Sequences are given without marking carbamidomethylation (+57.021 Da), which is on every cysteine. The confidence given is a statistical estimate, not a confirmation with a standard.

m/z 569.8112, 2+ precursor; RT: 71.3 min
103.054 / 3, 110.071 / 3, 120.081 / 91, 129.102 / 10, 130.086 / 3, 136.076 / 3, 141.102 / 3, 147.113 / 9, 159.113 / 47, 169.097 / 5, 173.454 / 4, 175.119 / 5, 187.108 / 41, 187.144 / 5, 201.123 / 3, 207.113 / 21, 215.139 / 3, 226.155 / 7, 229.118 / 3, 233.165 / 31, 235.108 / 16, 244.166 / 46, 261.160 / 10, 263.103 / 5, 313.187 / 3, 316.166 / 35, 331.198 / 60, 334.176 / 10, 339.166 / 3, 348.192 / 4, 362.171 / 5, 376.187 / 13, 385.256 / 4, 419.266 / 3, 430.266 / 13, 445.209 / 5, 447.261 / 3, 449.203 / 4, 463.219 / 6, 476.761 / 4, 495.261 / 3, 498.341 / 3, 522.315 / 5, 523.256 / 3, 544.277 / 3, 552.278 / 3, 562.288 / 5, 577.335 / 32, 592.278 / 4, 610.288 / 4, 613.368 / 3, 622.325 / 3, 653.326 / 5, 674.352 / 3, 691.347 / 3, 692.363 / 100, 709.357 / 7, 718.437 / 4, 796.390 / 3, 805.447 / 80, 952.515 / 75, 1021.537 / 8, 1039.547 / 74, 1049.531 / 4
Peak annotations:
m/z 147.113: y1
m/z 244.166: y2
m/z 331.198: y3
m/z 430.266: y4
m/z 577.335: y5
m/z 692.363: y6
m/z 805.447: y7
m/z 952.515: y8
m/z 476.761: y8²⁺
m/z 1039.547: y9
m/z 187.108: b2
m/z 334.176: b3
m/z 447.261: b4
m/z 562.288: b5
m/z 709.357: b6
m/z 129.102: y1-H2O
m/z 130.086: y1-NH3
m/z 226.155: y2-H2O
m/z 313.187: y3-H2O
m/z 674.352: y6-H2O
m/z 1021.537: y9-H2O
m/z 169.097: b2-H2O
m/z 316.166: b3-H2O
m/z 544.277: b5-H2O
m/z 691.347: b6-H2O
m/z 159.113: a2
m/z 419.266: a4
m/z 201.123: internal LD-CO
m/z 207.113: internal SF-CO
m/z 229.118: internal LD
m/z 233.165: internal FL-CO
m/z 235.108: internal SF
m/z 261.160: internal FL
m/z 263.103: internal DF
m/z 348.192: internal SFL
m/z 362.171: internal DFV
m/z 376.187: internal FLD
m/z 449.203: internal DFVS
m/z 463.219: internal SFLD
m/z 523.256: internal FLDF
m/z 120.081: imm F
Best match: VSFLDFVSPK
Match probability: 99%
Chemical formula: C55H83N11O15; Calculated mass: 1137.6070 Da; Share of listed intensity explained: 92%; Precursor neutral mass: 1137.608 Da; Order not shown by the fragments: none

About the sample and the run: Organisms in this study: Sulfurospirillum multivorans and Sulfurospirillum cavolei NBRC 109482. Sample details: material: cells; extract: crude extract, short SDS gel cleanup. The enzyme used for digestion was trypsin. Recorded with HCD fragmentation (instrument: Orbitrap Fusion).